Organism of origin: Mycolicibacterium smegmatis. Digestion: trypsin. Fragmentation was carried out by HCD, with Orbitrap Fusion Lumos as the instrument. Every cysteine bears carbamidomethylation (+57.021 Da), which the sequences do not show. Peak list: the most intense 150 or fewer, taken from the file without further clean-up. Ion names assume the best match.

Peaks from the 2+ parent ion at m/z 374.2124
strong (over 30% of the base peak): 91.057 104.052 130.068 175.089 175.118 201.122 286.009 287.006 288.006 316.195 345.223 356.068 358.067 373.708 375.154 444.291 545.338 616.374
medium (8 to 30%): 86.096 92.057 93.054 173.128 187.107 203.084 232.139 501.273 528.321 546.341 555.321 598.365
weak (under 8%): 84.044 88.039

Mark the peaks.
86.096 = Imm-L/I; 104.052 = Imm-M; 173.128 = internal-TV-CO; 175.089 = a2; 175.118 = y1; 201.122 = internal-TV; 203.084 = b2; 232.139 = y2; 345.223 = y3; 444.291 = y4; 545.338 = y5; 546.341 = y5+i; 598.365 = y6-H2O; 616.374 = y6

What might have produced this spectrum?
MATVLGR (confidence 99%)

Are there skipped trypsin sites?
No site was missed.

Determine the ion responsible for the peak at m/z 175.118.
m/z 175.118 is assigned as y1, that is, the last residue (R), charge 1+.